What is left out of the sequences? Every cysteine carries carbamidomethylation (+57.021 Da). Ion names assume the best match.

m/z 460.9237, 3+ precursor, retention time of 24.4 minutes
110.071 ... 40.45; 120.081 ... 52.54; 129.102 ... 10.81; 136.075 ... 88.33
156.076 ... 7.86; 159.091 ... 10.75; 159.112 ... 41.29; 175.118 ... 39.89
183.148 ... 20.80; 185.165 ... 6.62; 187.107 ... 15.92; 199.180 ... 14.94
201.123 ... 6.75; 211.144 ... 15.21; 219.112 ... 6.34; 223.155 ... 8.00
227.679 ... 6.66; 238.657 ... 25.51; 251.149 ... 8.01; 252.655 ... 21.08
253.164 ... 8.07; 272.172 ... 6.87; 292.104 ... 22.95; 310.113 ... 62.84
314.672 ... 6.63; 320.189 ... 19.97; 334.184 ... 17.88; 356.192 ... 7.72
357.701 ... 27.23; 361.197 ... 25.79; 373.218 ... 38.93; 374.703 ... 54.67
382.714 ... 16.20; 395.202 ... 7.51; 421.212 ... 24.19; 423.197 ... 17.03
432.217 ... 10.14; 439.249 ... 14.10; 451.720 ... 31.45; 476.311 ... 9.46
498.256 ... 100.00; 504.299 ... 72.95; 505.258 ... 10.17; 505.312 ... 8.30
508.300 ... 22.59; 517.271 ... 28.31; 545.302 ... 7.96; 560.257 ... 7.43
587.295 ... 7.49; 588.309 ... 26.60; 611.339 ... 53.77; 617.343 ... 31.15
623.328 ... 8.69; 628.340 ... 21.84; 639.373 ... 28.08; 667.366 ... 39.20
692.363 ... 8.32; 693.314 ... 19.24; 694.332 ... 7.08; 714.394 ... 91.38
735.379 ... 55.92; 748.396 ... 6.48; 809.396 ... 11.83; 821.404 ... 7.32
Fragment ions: y1 175.118, y3 373.218, y5 617.343, y6 714.394, y6(2+) 357.701, b4 504.299, b4(2+) 252.655, b5 667.366, b5(2+) 334.184, b6(2+) 382.714, b7(2+) 439.249, y3-17 356.192, b2-17 253.164, a4 476.311, a5 639.373, immonium H 110.071, immonium Y 136.075
Possible sequences: {"LRPHYPLMPTR": "99%"}
Modified residues: none
Chemical formula: C63H101N19O14S
Error: -0.2 ppm
Share of listed intensity explained: 38%
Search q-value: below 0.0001
Protein match: Methionine aminopeptidase 1 (METAP1, P53582)
Precursor neutral mass: 1379.749 Da

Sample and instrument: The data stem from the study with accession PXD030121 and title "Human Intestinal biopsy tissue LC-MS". In terms of species, the sample is from Homo sapiens. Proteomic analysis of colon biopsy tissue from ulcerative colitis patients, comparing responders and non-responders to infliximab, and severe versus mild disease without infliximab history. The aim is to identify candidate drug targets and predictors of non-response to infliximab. Sample details: material: colon biopsy tissue; clinical group: severe ulcerative colitis; treatment: none (no infliximab history). Digestion of the proteins employed trypsin. Mass spectrometer: Orbitrap Exploris 480. Fragmentation method: HCD.